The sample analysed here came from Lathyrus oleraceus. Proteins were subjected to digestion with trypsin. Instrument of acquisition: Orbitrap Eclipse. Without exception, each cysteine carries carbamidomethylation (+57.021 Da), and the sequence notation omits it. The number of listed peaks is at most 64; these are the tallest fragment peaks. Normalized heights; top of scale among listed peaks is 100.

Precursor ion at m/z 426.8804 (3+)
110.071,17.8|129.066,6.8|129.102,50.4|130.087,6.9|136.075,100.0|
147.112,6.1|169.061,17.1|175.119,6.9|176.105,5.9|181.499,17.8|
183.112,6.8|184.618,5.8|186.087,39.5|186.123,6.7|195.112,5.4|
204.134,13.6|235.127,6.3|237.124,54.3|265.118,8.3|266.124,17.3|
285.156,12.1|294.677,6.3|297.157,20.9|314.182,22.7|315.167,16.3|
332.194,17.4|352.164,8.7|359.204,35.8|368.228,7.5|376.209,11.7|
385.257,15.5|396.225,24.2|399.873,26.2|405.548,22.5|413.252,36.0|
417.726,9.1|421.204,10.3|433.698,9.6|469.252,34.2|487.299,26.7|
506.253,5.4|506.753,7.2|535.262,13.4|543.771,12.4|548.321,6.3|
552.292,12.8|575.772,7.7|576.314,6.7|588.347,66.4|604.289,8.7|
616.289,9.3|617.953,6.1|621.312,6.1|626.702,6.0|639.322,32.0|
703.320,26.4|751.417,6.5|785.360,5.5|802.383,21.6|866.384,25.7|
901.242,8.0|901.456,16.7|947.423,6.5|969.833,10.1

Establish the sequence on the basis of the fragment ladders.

A neutral mass of 1277.619 Da follows from the precursor at m/z 426.8804 with charge 3+.

y series, read from the C-terminus, starting from water plus a proton (19.018):
y1 147.112: +128.094 = K
y2 204.134: +57.022 = G
y3 332.194: +128.060 = Q
y4 469.252: +137.058 = H
y5 616.289: +147.037 = M(+15.99)
y6 703.320: +87.031 = S
y7 866.384: +163.064 = Y
Taking the last y ion from MH+ leaves 412.24 = an open gap

b series read N-terminus first; origin at a proton (1.007):
b2 186.123: +185.116 = a gap that could be G + K
b3 314.182: +128.059 = Q
b4 413.252: +99.070 = V
b5 576.314: +163.062 = Y

Sequence with mass gaps: [185.116]QVYSM[Oxidation]HQGK.

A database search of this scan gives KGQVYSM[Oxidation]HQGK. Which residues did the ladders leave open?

Gap 185.116 -> KG (185.116)
The whole peptide comes to 1277.619 Da, against 1277.619 measured.

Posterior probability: 0.99
Peaks accounted for: y1 147.112; y2 204.134; y3 332.194; y4 469.252; y4^2 235.127; y5 616.289; y6 703.320; y6^2 352.164; y7 866.384; y7^2 433.698; y10^2 575.772; b2 186.123; b3 314.182; b4 413.252; b5 576.314; y1-18 129.102; y1-17 130.087; y3-17 315.167; y5-64 552.292; y6-64 639.322; y7-64 802.383; y8-64 901.456; y10-64^2 543.771; b3-17 297.157; b4-17 396.225; a4 385.257; a5 548.321; precursor-64^3 405.548; precursor-17^3 421.204; int. GQV 285.156; imm H 110.071; imm Y 136.075